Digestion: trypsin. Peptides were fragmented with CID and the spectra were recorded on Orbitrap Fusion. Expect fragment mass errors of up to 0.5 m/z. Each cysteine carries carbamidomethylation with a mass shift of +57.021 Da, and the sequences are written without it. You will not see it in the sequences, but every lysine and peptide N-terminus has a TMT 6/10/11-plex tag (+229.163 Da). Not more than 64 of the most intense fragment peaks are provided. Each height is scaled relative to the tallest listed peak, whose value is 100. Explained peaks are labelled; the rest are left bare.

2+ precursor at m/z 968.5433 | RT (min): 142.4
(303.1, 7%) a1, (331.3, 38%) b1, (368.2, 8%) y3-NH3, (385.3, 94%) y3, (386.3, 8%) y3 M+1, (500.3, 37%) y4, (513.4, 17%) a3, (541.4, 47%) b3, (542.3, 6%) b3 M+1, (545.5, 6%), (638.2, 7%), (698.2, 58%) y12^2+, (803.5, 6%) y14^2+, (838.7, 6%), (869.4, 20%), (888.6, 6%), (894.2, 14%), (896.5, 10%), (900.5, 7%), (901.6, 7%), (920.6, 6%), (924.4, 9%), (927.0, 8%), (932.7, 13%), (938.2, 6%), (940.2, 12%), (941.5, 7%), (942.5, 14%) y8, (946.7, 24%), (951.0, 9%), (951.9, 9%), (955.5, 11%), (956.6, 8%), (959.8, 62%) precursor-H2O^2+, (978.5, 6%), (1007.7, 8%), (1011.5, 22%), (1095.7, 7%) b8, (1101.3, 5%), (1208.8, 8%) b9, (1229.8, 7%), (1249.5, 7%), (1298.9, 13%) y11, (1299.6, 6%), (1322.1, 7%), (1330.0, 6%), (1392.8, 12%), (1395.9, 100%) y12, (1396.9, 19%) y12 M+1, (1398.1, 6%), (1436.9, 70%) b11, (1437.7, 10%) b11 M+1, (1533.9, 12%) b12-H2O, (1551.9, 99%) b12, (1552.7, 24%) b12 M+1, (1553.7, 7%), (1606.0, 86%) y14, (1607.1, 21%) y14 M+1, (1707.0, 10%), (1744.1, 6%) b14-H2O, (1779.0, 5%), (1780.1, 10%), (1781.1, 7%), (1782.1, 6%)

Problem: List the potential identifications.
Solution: TPLPPMQTLLDDPLR - 99%

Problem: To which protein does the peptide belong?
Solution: CCA tRNA nucleotidyltransferase (PAPYR_3789, A0ABQ8UP47), residues 175 to 189.

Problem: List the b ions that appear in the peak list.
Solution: b1, b3, b8, b9, b11 and b12.